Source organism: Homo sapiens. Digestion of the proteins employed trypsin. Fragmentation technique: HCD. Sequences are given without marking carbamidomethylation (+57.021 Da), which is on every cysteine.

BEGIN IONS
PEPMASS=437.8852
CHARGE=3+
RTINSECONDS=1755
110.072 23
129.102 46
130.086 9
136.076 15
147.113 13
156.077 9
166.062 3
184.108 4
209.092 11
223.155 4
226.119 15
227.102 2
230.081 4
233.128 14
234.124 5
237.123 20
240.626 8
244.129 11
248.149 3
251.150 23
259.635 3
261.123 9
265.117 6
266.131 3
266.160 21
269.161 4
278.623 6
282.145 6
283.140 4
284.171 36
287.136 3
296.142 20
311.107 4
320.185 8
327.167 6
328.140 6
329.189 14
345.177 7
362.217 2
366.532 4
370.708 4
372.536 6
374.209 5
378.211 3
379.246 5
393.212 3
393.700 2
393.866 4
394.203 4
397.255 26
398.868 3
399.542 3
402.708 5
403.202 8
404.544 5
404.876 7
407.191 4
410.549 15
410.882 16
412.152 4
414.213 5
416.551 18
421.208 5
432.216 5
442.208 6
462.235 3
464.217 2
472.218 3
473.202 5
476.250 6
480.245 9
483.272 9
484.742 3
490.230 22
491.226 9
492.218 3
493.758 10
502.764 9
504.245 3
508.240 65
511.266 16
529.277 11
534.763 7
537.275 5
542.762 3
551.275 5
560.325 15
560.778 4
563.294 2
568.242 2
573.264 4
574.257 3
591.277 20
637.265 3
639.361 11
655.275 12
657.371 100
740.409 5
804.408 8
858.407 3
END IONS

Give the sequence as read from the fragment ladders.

A precursor at m/z 437.8852 with charge 3+ means a neutral mass of 1310.634 Da.

y series (read from the C-terminus; start 19.018, water plus a proton):
y1 147.113: +128.095 = K
y2 284.171: +137.058 = H
y3 397.255: +113.084 = L/I
y4 560.325: +163.070 = Y
y5 657.371: +97.046 = P
y6 804.408: +147.037 = M(+15.99)
Between the last y ion and the whole peptide (MH+): 507.23 = a stretch of undetermined residues

Starting from a proton (1.007), the b series reads from the N-terminus:
b2 244.129: +243.122 = perhaps D + K, or R + S (order unknown)
b3 345.177: +101.048 = T
b4 508.240: +163.063 = Y
b5 655.275: +147.035 = M(+15.99)

Sequence with mass gaps: [gap 243.122]TYM(ox)PYLHK. L is written for L/I.

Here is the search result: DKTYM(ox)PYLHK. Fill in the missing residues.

DK weighs 243.122, for the gap of 243.122.
Peptide mass: 1310.633 Da (calculated).

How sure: very strong, 99%
Ions assigned: 110.07 -> imm H | 129.10 -> y1-H2O | 130.09 -> y1-NH3 | 136.08 -> imm Y | 147.11 -> y1 | 223.16 -> int. LH-CO | 226.12 -> b2-H2O | 227.10 -> b2-NH3 | 233.13 -> int. PY-CO | 237.12 -> int. TY-CO | 244.13 -> b2 | 251.15 -> int. LH | 261.12 -> int. PY | 265.12 -> int. TY | 266.16 -> y2-H2O | 284.17 -> y2 | 311.11 -> int. YM(ox) | 327.17 -> b3-H2O | 328.14 -> b5++ | 329.19 -> y5++ | 345.18 -> b3 | 370.71 -> y6-CH4SO++ | 374.21 -> int. PYL | 379.25 -> y3-H2O | 393.21 -> int. KTY | 397.26 -> y3 | 399.54 -> y9+++ | 402.71 -> y6++ | 412.15 -> int. TYM(ox) | 414.21 -> int. YLH | 416.55 -> p-CH4SO+++ | 480.25 -> a4 | 490.23 -> b4-H2O | 502.76 -> y8-CH4SO++ | 508.24 -> b4 | 511.27 -> int. PYLH | 534.76 -> y8++ | 560.33 -> y4 | 591.28 -> b5-CH4SO | 637.27 -> b5-H2O | 655.28 -> b5 | 657.37 -> y5 | 740.41 -> y6-CH4SO | 804.41 -> y6